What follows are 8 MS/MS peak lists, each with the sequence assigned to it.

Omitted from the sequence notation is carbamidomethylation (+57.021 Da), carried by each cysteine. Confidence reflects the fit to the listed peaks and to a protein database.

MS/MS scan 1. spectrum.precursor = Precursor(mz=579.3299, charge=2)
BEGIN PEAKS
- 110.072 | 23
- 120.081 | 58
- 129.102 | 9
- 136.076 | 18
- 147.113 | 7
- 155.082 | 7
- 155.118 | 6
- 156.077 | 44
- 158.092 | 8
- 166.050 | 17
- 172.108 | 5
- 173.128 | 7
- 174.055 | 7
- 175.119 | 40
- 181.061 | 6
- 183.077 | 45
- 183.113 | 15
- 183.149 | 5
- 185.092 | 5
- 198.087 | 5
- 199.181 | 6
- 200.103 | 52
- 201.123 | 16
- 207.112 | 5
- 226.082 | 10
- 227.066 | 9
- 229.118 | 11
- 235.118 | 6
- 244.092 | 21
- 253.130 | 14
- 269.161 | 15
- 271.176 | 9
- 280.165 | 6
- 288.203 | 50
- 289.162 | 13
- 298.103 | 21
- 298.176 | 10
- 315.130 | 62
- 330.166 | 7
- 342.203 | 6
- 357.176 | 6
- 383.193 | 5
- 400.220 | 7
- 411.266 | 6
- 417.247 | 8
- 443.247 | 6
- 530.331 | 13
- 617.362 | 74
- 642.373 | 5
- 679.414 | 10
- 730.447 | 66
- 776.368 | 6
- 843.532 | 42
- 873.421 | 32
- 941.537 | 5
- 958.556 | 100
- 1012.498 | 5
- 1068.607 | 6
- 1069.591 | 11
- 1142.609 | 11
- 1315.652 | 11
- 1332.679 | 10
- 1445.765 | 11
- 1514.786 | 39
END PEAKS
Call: AQDLLSLEIR
P(correct): 99%
Backbone bonds with an ion: 8 of 9
Assignments: y1-NH3 at 158.092, a2 at 172.108, int LS-CO at 173.128, y1 at 175.119, b2-NH3 at 183.077, int LS-H2O at 183.113, b2 at 200.103, int LS at 201.123, int DL at 229.118, int QD at 244.092, y2-NH3 at 271.176, y2 at 288.203, b3-NH3 at 298.103, b3 at 315.130, int SLE at 330.166, int DLL at 342.203, int QDL at 357.176, y3-NH3 at 400.220, y3 at 417.247, int LSLE at 443.247, y4 at 530.331, y5 at 617.362, y6 at 730.447, y7 at 843.532, y8-NH3 at 941.537, y8 at 958.556, y9-H2O at 1068.607, y9-NH3 at 1069.591

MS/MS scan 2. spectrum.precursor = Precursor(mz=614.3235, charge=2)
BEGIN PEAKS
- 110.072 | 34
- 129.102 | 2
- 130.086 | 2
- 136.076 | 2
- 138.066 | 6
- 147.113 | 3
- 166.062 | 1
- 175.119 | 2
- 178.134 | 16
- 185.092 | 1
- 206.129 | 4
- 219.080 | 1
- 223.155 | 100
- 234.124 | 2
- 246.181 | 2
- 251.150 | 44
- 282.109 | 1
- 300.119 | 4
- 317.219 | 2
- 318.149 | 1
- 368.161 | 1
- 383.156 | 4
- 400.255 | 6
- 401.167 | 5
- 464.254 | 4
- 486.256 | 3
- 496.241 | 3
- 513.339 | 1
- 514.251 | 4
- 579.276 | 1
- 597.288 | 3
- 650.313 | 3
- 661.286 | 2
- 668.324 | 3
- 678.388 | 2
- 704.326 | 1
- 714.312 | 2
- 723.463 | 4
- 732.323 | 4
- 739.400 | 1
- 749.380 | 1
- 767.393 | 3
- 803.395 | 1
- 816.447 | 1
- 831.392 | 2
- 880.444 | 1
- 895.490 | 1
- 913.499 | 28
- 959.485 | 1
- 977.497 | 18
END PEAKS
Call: HIPSDTIM[+15.9949]AVK
P(correct): 99%
Backbone bonds with an ion: 7 of 10
Assignments: imm. H at 110.072, y1-H2O at 129.102, y1-NH3 at 130.086, y1 at 147.113, int PS at 185.092, int M[+15.9949]A at 219.080, a2 at 223.155, y2 at 246.181, b2 at 251.150, int PSD-H2O at 282.109, int PSD at 300.119, y3 at 317.219, int M[+15.9949]AV at 318.149, y4-CH4SO at 400.255, int PSDT at 401.167, y4 at 464.254, y5-CH4SO at 513.339, int PSDTI at 514.251, int PSDTIM[+15.9949] at 661.286, y6 at 678.388, y8-CH4SO at 816.447, y8 at 880.444, y9-CH4SO at 913.499, y9-H2O at 959.485, y9 at 977.497

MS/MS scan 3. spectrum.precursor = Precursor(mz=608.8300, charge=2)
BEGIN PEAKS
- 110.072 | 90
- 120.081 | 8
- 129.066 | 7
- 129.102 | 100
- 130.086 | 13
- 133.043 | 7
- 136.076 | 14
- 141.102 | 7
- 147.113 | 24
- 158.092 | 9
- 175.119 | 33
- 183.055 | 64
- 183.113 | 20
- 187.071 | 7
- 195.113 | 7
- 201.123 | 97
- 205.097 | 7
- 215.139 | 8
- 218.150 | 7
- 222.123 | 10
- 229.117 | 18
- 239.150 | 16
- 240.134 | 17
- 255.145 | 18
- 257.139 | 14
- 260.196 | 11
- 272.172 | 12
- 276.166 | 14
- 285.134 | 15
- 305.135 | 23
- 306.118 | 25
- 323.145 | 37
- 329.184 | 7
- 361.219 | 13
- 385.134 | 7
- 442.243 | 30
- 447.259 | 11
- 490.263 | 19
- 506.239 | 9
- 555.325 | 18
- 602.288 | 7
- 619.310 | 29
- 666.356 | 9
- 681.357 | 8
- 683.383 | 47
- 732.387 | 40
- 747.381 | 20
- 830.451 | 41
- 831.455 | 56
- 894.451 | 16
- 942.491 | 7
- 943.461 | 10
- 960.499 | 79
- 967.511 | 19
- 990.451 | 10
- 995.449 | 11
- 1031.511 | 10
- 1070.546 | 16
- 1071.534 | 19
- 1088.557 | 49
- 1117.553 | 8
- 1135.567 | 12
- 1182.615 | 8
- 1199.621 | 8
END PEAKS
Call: KQEVLEEVSR
P(correct): 99%
Backbone bonds with an ion: 8 of 9
Assignments: y1-NH3 at 158.092, y1 at 175.119, b2-H2O at 239.150, b2-NH3 at 240.134, y3 at 361.219, y4 at 490.263, y5 at 619.310, y6 at 732.387, y7 at 831.455, y8-H2O at 942.491, y8 at 960.499, y9-H2O at 1070.546, y9-NH3 at 1071.534, y9 at 1088.557

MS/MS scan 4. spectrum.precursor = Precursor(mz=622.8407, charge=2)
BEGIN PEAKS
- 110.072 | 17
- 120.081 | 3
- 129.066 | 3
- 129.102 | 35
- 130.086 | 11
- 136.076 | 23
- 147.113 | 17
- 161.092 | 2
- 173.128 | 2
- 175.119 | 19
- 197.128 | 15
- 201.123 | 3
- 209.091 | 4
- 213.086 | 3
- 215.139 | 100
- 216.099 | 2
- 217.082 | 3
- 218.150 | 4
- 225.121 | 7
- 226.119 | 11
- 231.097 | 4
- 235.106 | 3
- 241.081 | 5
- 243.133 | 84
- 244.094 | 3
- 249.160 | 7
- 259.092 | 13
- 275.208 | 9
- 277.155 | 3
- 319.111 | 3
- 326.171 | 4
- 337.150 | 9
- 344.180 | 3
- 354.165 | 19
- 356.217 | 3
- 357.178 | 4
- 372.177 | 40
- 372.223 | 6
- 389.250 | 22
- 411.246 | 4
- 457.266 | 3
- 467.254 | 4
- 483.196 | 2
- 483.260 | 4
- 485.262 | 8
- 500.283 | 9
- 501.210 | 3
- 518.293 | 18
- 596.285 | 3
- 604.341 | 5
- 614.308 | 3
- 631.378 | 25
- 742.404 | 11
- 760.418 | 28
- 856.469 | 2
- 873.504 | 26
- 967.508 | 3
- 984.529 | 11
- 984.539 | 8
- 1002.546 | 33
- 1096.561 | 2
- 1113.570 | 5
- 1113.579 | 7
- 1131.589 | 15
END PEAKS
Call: LEELEIENKK
P(correct): 99%
Backbone bonds with an ion: 9 of 9
Assignments: y1-H2O at 129.102, y1-NH3 at 130.086, y1 at 147.113, a2 at 215.139, int EN-CO at 216.099, b2-H2O at 225.121, int EE-CO at 231.097, int EE-H2O at 241.081, b2 at 243.133, int EN at 244.094, int EE at 259.092, y2 at 275.208, a3 at 344.180, b3-H2O at 354.165, int LEI at 356.217, int IEN at 357.178, b3 at 372.177, y3-NH3 at 372.223, y3 at 389.250, a4 at 457.266, b4-H2O at 467.254, b4 at 485.262, y4-H2O at 500.283, y4 at 518.293, b5 at 614.308, y5 at 631.378, y6-H2O at 742.404, y6 at 760.418, y7 at 873.504, y8-H2O at 984.539, y8 at 1002.546, y9-H2O at 1113.579, y9 at 1131.589

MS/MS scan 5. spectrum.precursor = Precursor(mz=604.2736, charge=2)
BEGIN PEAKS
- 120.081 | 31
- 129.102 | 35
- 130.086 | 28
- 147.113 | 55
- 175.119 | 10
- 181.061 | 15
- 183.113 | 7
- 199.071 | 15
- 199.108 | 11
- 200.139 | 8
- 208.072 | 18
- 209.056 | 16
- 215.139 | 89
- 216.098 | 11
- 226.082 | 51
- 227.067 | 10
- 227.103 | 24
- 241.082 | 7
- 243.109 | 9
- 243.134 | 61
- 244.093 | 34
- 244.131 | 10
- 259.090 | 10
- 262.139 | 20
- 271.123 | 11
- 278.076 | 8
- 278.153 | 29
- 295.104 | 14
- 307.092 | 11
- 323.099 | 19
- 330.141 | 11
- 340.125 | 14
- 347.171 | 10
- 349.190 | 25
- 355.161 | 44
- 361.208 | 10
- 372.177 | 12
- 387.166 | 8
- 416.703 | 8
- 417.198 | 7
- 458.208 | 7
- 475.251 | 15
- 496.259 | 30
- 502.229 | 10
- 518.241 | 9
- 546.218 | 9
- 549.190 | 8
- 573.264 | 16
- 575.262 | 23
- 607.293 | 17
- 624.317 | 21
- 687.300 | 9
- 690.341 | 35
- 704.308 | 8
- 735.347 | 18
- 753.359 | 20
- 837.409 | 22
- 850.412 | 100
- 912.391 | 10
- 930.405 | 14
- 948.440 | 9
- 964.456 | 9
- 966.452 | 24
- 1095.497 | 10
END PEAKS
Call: ENNPEQFAMK
P(correct): 99%
Backbone bonds with an ion: 8 of 9
Assignments: imm. F at 120.081, y1-H2O at 129.102, y1-NH3 at 130.086, y1 at 147.113, int PE-CO at 199.108, a2 at 216.098, b2-H2O at 226.082, b2-NH3 at 227.067, int PE at 227.103, b2 at 244.093, y2 at 278.153, a3 at 330.141, b3-H2O at 340.125, int QFA at 347.171, y3 at 349.190, int PEQ at 355.161, y7-H2O++ at 416.703, y7-NH3++ at 417.198, y4 at 496.259, int PEQF at 502.229, int PEQFA at 573.264, y5-NH3 at 607.293, y5 at 624.317, int PEQFAM at 704.308, y6-H2O at 735.347, y6 at 753.359, y7 at 850.412, b8-H2O at 912.391, y8 at 964.456

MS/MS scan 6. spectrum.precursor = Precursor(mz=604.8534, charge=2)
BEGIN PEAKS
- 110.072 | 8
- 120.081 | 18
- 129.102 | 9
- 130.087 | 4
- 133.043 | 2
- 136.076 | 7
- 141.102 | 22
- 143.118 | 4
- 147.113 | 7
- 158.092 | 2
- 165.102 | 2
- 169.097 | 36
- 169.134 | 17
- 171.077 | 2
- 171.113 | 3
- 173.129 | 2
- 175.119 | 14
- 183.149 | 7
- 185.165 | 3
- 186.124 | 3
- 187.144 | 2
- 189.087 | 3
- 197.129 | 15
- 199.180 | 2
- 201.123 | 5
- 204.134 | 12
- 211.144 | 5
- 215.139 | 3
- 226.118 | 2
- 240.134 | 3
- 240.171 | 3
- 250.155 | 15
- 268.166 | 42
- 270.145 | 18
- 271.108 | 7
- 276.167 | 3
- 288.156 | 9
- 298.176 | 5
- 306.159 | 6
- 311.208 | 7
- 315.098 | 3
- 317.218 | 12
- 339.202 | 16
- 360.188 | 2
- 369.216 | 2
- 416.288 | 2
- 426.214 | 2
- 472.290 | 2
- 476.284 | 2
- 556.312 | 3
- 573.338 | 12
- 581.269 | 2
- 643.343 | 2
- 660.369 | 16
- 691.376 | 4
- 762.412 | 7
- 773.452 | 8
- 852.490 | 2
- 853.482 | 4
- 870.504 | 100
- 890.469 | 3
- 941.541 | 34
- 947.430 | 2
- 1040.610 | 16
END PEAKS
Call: APVAPLSPVTTR
P(correct): 99%
Backbone bonds with an ion: 9 of 11
Assignments: a2 at 141.102, int VA-CO at 143.118, y1-NH3 at 158.092, b2 at 169.097, int PV-CO at 169.134, int VA at 171.113, int LS-CO at 173.129, y1 at 175.119, int PL-CO at 183.149, int PV at 197.129, int LS at 201.123, int PL at 211.144, a3 at 240.171, b3-H2O at 250.155, b3 at 268.166, y2 at 276.167, int PLS at 298.176, a4 at 311.208, b4 at 339.202, y3-NH3 at 360.188, int APLS at 369.216, y4 at 476.284, y5-NH3 at 556.312, y5 at 573.338, y6-NH3 at 643.343, y6 at 660.369, y7 at 773.452, y8-H2O at 852.490, y8-NH3 at 853.482, y8 at 870.504, y9 at 941.541, y10 at 1040.610

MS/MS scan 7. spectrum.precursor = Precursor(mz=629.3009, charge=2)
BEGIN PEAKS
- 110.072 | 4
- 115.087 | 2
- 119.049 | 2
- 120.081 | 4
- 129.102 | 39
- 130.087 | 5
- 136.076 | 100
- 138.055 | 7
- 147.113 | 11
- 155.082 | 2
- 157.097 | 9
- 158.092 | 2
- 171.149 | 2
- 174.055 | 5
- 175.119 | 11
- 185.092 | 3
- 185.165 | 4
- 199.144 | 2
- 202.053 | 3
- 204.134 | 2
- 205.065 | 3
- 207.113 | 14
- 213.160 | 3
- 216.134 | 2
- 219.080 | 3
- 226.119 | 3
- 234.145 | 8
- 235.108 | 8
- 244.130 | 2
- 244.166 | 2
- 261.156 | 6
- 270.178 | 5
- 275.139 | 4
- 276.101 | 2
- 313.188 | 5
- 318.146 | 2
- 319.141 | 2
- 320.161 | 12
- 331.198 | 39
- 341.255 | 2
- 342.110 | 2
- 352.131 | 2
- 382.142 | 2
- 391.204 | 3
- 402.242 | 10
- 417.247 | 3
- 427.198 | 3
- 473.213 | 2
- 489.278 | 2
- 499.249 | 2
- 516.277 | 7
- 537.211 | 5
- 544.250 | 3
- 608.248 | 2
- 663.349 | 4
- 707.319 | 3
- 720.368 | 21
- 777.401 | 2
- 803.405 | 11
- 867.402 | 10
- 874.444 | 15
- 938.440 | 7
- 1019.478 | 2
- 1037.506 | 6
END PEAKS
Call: GVYAM[+15.9949]GFNAPSK
P(correct): 99%
Backbone bonds with an ion: 9 of 11
Assignments: imm. F at 120.081, a2 at 129.102, y1-NH3 at 130.087, imm. Y at 136.076, y1 at 147.113, b2 at 157.097, int PS at 185.092, int M[+15.9949]G at 205.065, int YA-CO at 207.113, y2-H2O at 216.134, int AM[+15.9949] at 219.080, y2 at 234.145, int YA at 235.108, int AM[+15.9949]G at 276.101, y3-H2O at 313.188, int GFN at 319.141, b3 at 320.161, y3 at 331.198, int M[+15.9949]GF at 352.131, int YAM[+15.9949] at 382.142, y5-NH3 at 499.249, y5 at 516.277, y6 at 663.349, y7 at 720.368, y8-CH4SO at 803.405, y8 at 867.402, y9-CH4SO at 874.444, y9 at 938.440, y10-CH4SO at 1037.506

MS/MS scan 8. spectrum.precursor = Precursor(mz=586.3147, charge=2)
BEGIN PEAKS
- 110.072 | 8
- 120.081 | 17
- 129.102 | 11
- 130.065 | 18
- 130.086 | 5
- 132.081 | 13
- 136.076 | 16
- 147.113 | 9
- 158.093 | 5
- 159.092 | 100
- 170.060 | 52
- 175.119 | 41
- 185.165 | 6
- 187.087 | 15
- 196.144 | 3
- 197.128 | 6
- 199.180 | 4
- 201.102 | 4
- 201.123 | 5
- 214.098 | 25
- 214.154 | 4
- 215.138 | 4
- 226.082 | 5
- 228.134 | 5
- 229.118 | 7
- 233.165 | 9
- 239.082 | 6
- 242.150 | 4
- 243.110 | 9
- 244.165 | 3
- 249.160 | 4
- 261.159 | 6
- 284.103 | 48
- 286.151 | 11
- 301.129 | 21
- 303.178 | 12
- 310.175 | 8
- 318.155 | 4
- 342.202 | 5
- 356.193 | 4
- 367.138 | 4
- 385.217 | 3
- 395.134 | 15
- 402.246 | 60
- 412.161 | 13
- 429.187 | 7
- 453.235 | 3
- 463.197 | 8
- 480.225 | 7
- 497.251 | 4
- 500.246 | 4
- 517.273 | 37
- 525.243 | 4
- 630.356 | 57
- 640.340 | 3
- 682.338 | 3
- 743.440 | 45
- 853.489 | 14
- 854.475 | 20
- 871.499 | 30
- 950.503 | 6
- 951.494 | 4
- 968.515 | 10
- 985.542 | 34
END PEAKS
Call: WNQLLDVQR
P(correct): 99%
Backbone bonds with an ion: 8 of 8
Assignments: y1-NH3 at 158.093, imm. W at 159.092, y1 at 175.119, int LD-CO at 201.123, int QL-CO at 214.154, int VQ at 228.134, int LD at 229.118, int QL at 242.150, int NQ at 243.110, b2-NH3 at 284.103, y2-NH3 at 286.151, b2 at 301.129, y2 at 303.178, int LLD at 342.202, int NQL at 356.193, y3-NH3 at 385.217, y3 at 402.246, b3-NH3 at 412.161, b3 at 429.187, y4-NH3 at 500.246, y4 at 517.273, b4-NH3 at 525.243, y5 at 630.356, y6 at 743.440, y7-H2O at 853.489, y7-NH3 at 854.475, y7 at 871.499, y8-NH3 at 968.515, y8 at 985.542

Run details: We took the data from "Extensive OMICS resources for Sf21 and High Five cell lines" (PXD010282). Species listed for the study: Spodoptera frugiperda and Trichoplusia ni. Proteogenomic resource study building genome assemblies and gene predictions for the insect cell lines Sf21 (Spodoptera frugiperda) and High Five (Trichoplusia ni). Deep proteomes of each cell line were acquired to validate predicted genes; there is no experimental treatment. Proteolytic enzyme: trypsin. Charge deconvolution was applied to those fragments whose charge was readable.